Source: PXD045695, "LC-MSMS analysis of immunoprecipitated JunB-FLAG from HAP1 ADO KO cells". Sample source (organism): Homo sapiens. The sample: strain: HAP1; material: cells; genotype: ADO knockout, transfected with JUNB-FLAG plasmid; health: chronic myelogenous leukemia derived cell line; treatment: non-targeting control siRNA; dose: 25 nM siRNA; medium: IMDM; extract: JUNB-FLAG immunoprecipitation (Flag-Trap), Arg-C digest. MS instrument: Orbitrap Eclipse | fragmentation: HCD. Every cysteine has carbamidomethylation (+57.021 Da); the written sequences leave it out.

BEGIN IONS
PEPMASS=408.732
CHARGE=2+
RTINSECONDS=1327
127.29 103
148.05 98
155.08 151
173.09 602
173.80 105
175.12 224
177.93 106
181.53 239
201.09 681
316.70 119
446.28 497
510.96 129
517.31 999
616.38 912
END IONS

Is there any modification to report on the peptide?
No reportable modification.

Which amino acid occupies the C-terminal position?
Residue: arginine (R).

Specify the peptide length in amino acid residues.
The peptide is 8 residues long.

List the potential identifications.
AEVASALR
Estimated confidence: 99%
Not ruled out: none close

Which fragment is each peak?
a2 (173.09), y1 (175.12), b2 (201.09), y4 (446.28), y5 (517.31), y6 (616.38)

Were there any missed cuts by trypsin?
None.

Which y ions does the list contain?
y1, y4, y5 and y6.

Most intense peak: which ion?
Ion y5 is the peak at m/z 517.31: the last 5 residues (ASALR), charge 1+.